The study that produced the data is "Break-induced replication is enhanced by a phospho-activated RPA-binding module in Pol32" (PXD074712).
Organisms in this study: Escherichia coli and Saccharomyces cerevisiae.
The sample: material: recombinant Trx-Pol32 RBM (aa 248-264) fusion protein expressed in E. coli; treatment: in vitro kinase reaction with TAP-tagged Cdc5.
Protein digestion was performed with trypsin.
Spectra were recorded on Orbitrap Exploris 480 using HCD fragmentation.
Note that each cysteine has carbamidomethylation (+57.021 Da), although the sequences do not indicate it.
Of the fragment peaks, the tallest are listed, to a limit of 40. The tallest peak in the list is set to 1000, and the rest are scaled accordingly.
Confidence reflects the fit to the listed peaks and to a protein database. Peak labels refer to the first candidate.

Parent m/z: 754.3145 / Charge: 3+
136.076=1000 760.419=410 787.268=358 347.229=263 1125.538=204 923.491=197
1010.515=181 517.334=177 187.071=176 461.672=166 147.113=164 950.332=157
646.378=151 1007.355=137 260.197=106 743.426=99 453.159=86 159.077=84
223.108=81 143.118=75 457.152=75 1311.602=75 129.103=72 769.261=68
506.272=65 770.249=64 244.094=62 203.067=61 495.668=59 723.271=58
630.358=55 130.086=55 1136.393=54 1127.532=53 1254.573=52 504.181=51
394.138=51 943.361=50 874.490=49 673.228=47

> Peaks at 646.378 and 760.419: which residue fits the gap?
A residue mass of 114.043, that of asparagine (N), matches the observed gap of 114.041.

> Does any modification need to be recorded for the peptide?
Yes. On the peptide: oxidation on M1.

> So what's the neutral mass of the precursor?
2259.922 Da. Working: subtract the proton mass 1.00728 from the m/z, then multiply by 3.

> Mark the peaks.
m/z 147.113: y1 +K
m/z 260.197: y2 +L
m/z 347.229: y3 +S
m/z 517.334: y5 +GL
m/z 646.378: y6 +E
m/z 760.419: y7 +N
m/z 923.491: y8 +Y
m/z 1010.515: y9 +S
m/z 1125.538: y10 +D
m/z 1254.573: y11 +E
m/z 1311.602: y12 +G
m/z 457.152: b4
m/z 673.228: b6 +TD
m/z 787.268: b7 +N
m/z 394.138: b7²⁺
m/z 950.332: b8 +Y
m/z 1007.355: b9 +G
m/z 504.181: b9²⁺
m/z 1136.393: b10 +E
m/z 129.103: y1-H2O
m/z 130.086: y1-NH3
m/z 723.271: b7-CH4SO
m/z 769.261: b7-H2O
m/z 770.249: b7-NH3
m/z 943.361: b9-CH4SO
m/z 495.668: b9-NH3²⁺
m/z 159.077: internal GE-CO
m/z 187.071: internal GE
m/z 203.067: internal DS
m/z 244.094: internal NE
m/z 136.076: Imm-Y

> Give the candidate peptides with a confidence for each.
M(+15.99)DGHTDNYGEDSYNEGLSLK
Confidence: 0.99

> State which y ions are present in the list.
y1, y2, y3, y5, y6, y7, y8, y9, y10, y11 and y12.

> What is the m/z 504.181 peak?
The ion at m/z 504.181 is b9²⁺, corresponding to the first 9 residues (MDGHTDNYG), charge 2+.

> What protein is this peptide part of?
Putative lipoprotein YfiB (yfiB, P07021, Escherichia coli), residues 88 to 107.

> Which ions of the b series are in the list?
b4, b6, b7, b8, b9 and b10.